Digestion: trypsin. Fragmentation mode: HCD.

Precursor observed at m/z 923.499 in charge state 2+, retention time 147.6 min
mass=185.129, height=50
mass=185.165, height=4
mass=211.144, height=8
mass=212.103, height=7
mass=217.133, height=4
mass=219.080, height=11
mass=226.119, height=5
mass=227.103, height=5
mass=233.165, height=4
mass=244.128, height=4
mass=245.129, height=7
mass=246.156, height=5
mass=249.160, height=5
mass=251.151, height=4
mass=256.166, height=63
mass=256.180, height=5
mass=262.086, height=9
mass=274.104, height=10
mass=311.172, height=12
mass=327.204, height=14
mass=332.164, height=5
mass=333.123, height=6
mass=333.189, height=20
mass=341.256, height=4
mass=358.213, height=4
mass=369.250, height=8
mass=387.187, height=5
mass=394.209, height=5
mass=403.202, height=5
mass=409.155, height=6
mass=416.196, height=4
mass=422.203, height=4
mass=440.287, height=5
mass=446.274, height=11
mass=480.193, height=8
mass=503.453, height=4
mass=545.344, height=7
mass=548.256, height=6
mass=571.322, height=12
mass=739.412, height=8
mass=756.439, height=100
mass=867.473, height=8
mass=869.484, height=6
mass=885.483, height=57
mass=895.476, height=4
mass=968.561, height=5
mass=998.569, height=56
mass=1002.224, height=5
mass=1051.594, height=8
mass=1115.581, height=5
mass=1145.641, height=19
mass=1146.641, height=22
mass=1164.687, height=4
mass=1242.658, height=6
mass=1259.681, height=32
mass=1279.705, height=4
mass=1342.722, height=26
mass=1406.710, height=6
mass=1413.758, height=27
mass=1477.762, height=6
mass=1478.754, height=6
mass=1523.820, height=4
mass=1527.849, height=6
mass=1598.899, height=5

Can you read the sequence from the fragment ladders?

With m/z 923.499 and charge 2+, the precursor has a neutral mass of 1844.983 Da.

y fragments, read from the C-terminus, starting with one water and one proton (19.018):
y2 246.156: +227.138 = possibly A + R, or L/I + N, or Q + V (order not shown)
y3 333.189: +87.033 = S
y4 446.274: +113.085 = L/I
y5 545.344: +99.070 = V
y7 756.439: +211.095 = possibly N + P (order not shown)
y8 885.483: +129.044 = E
y9 998.569: +113.086 = L/I
y10 1145.641: +147.072 = F
y11 1259.681: +114.040 = N
y12 1406.710: +147.029 = M(+15.99)
y13 1477.762: +71.052 = A
MH+ exceeds the last y ion by 368.23, corresponding to residues left unassigned

From a start of one proton (1.007), the b ions read from the N-terminal end:
b2 185.129: +184.122 = possibly A + L/I (order not shown)
b3 256.166: +71.037 = A
b4 369.250: +113.084 = L/I
b5 440.287: +71.037 = A

These steps get as far as [184.122]ALAM(ox)NFLE[211.095]VLS[227.138], leaving the gaps open. Any L could be I.

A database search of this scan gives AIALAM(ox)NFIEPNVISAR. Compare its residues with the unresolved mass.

184.122: AI, 184.121 by calculation
211.095: PN, 211.096 by calculation
227.138: AR, 227.138 by calculation
Its calculated mass is 1844.982 Da, and the precursor gives 1844.983.

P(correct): 99%
Explained peaks:
246.16: y2
333.19: y3
446.27: y4
545.34: y5
756.44: y7
885.48: y8
998.57: y9
1145.64: y10
1259.68: y11
1406.71: y12
1477.76: y13
185.13: b2
256.17: b3
369.25: b4
440.29: b5
739.41: y7-17
867.47: y8-18
1242.66: y11-17
1342.72: y12-64
1413.76: y13-64
341.26: a4
212.10: int(PN)
219.08: int(AM(ox))
227.10: int(EP)
262.09: int(M(ox)N)
311.17: int(PNV)
327.20: int(NVI)
332.16: int(LAM(ox))
333.12: int(AM(ox)N)
403.20: int(ALAM(ox))
409.16: int(M(ox)NF)
480.19: int(AM(ox)NF)
1146.64: y10 13C
1478.75: y13 13C